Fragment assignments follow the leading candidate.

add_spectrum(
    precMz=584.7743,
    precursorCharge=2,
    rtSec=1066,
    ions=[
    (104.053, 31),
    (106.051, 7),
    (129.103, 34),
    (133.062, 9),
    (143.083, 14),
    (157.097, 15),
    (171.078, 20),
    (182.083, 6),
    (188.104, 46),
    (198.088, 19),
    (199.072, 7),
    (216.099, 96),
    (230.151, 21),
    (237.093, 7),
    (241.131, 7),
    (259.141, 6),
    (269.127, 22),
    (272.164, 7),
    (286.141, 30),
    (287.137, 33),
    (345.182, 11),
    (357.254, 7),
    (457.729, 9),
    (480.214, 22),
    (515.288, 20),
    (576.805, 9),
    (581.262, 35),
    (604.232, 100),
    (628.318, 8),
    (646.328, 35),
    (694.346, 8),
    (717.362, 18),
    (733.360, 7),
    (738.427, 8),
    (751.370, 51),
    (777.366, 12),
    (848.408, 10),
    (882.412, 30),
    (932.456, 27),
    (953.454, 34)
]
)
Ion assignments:
| m/z | ion |
|---|---|
| 106.051 | y1 |
| 237.093 | y2 |
| 480.214 | y4 |
| 581.262 | y5 |
| 694.346 | y6 |
| 751.370 | y7 |
| 882.412 | y8 |
| 953.454 | y9 |
| 216.099 | b2 |
| 287.137 | b3 |
| 932.456 | b9 |
| 733.360 | y7-H2O |
| 198.088 | b2-H2O |
| 199.072 | b2-NH3 |
| 269.127 | b3-H2O |
| 457.729 | b9-H2O 2+ |
| 188.104 | a2 |
| 259.141 | a3 |
| 230.151 | internal-TK |
| 272.164 | internal-GLT |
| 104.053 | immonium M |
First choice: NTAMGLTKDMS, probability 99%
Modified residues: none
Elemental formula: C46H81N13O18S2
Calculated monoisotopic mass: 1167.5264 Da
Mass error: +6.5 ppm
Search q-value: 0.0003
Protein: NADH-quinone oxidoreductase subunit M (C3Y92_12755, A0A4P6HRW6)
Residues: 489-499
Observed mass: 1167.534 Da

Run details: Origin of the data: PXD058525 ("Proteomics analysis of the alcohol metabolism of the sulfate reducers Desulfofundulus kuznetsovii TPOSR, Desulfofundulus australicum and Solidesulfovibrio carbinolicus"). The sample: material: cells; genotype: wild type; treatment: electron donor: ethanol; dose: 20 mM; medium: sulfate basal medium with cobalt and vitamin B12; time: mid-exponential phase. Enzyme used for proteolysis: trypsin. MS instrument: Orbitrap Exploris 480 | fragmentation: HCD.